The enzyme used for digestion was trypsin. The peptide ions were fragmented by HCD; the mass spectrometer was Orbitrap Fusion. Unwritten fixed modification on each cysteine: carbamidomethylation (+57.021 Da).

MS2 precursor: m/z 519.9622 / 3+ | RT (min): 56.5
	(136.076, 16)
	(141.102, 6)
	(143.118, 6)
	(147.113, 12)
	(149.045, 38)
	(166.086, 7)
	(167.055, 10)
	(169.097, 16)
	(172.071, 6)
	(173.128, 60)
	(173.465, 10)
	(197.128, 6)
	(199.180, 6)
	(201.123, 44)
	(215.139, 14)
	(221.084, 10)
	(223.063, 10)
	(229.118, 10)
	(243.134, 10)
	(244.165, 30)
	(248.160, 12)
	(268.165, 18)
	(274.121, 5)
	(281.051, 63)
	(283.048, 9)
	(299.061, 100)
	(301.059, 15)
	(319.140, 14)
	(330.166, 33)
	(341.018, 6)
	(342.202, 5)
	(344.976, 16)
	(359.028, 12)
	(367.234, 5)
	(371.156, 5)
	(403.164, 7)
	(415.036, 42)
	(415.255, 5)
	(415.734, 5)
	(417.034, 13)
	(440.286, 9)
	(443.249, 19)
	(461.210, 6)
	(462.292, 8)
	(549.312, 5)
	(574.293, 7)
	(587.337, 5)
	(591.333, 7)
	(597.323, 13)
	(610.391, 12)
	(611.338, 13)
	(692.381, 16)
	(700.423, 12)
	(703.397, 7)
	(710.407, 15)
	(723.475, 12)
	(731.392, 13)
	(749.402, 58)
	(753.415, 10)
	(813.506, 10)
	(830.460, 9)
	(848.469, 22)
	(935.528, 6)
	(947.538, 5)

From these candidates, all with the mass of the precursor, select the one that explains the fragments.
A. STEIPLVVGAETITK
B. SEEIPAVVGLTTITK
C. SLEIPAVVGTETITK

The peptide is SLEIPAVVGTETITK (C). b and y ion matches: 4 for A, 3 for B and 13 for C.

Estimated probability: 99%
Peak annotations:
a2: 173.128
y7: 749.402
b2: 201.123
b3: 330.166
y8: 848.469
b4: 443.249
PAV internal: 268.165
y6: 692.381
b7: 710.407
b6: 611.338
y7-H2O: 731.392
y1: 147.113
y2: 248.160
y8-H2O: 830.460
y4: 462.292
y5: 591.333
PAVV internal: 367.234
a4: 415.255
y11-H2O(2+): 549.312
y8-H2O(2+): 415.734
y9: 947.538